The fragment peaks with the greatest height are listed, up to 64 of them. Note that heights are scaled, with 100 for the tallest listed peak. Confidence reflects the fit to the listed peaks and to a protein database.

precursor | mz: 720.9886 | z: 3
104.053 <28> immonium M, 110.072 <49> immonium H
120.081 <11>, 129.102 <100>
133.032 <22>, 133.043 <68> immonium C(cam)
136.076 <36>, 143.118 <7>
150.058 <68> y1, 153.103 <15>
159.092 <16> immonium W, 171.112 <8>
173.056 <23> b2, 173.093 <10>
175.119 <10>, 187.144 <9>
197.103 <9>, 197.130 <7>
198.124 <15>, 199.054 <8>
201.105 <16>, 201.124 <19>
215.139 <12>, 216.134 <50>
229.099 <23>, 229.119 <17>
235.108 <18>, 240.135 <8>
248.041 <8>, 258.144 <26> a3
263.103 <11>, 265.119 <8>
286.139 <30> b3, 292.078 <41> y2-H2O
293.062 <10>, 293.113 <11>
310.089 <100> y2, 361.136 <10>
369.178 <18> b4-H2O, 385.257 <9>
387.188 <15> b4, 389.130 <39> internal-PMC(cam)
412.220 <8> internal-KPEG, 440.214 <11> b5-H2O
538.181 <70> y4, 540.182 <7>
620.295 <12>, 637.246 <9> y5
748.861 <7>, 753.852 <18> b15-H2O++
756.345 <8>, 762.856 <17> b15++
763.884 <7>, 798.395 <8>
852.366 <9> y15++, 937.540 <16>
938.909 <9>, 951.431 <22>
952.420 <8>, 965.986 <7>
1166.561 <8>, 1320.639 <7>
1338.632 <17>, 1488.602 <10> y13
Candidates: {"DGITASKPEGTGWSHVPMC(cam)M": "90%"}
Molecular formula: C91H141N25O30S3 | Error: +0.1 ppm | Cleavages seen: 9 of 19 | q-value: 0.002 | Protein's organism: Salmo salar | Stretches of unproven order: D1-G2, S6-K7, P8-H15, P17-M18

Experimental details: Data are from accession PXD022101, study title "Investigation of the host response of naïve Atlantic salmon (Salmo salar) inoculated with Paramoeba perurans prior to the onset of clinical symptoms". Taxonomy: Salmo salar. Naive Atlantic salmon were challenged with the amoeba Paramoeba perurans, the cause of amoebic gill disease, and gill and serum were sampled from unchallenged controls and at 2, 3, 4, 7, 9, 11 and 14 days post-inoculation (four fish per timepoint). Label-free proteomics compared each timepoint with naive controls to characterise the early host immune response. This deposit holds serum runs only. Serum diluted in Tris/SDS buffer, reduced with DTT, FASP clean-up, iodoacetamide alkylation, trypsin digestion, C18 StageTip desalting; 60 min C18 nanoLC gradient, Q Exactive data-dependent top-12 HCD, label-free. The sample: material: blood serum. Enzyme: trypsin. Setup: Q Exactive, HCD.